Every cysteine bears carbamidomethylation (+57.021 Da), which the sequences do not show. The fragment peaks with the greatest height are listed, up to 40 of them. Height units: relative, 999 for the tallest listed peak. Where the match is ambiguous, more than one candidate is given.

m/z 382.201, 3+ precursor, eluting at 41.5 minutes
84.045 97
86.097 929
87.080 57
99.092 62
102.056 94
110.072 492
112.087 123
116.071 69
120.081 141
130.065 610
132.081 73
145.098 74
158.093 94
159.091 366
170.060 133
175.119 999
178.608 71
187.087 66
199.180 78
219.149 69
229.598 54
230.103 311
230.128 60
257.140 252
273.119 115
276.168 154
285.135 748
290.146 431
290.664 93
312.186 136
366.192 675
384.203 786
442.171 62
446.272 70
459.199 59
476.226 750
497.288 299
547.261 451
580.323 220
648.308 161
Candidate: HFVLTAWDR
Probability correct: 0.99
Cleavages seen: 7 of 8; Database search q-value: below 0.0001; Protein match: DUF3105 domain-containing protein (FRAAL1258, Q0RRA1); Order not shown by the fragments: H1-F2
Peak assignments:
84.045 97 unknown
86.097 929 immonium L/I
87.080 57 unknown
99.092 62 unknown
102.056 94 unknown
110.072 492 immonium H
112.087 123 immonium R-NH3
116.071 69 unknown
120.081 141 immonium F
130.065 610 unknown
132.081 73 unknown
145.098 74 unknown
158.093 94 y1-NH3+
159.091 366 immonium W
170.060 133 unknown
175.119 999 y1+
178.608 71 unknown
187.087 66 unknown
199.180 78 unknown
219.149 69 unknown
229.598 54 unknown
230.103 311 y3-NH3++
230.128 60 unknown
257.140 252 a2+
273.119 115 y2-NH3+
276.168 154 unknown
285.135 748 b2+
290.146 431 y2+
290.664 93 b5-H2O++
312.186 136 unknown
366.192 675 b3-H2O+
384.203 786 b3+
442.171 62 unknown
446.272 70 unknown
459.199 59 y3-NH3+
476.226 750 y3+
497.288 299 b4+
547.261 451 y4+
580.323 220 b5-H2O+
648.308 161 y5+

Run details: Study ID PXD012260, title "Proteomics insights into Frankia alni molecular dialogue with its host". Organism of origin: Frankia alni ACN14a. Recorded for this sample: strain: ACN14a. Peptides were produced with trypsin as the protease. Instrument for these spectra: Q Exactive.